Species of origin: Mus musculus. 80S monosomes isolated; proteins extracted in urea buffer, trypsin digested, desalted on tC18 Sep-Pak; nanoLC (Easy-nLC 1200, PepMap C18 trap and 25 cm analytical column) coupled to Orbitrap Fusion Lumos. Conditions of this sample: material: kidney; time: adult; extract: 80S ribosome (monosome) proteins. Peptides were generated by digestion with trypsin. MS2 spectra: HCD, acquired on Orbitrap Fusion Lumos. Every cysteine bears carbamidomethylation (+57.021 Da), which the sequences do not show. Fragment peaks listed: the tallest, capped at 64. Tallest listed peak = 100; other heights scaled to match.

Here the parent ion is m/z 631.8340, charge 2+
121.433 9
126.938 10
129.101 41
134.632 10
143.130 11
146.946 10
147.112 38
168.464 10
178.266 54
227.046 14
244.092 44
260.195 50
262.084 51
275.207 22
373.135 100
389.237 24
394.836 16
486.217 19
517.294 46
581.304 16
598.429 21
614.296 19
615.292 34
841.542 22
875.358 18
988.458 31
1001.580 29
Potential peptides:
  TCCDKPLLKK (confidence 99%)
Theoretical neutral mass: 1261.6523 Da
Precursor error: +0.9 ppm
Matched intensity: 53%
Source protein: Albumin (Alb, P07724)
Protein positions: 301-310
Species: Mus musculus
Measured neutral mass: 1261.653 Da
Termini: one end was not made by the enzyme
Stretches of unproven order: D4-K5, P6-L7
Ions assigned: 129.101 -> y1-H2O; 147.112 -> y1; 262.084 -> b2; 275.207 -> y2; 373.135 -> b6-NH3²⁺; 486.217 -> b8-NH3²⁺; 581.304 -> y9²⁺; 598.429 -> y5; 841.542 -> y7; 875.358 -> b7; 988.458 -> b8; 1001.580 -> y8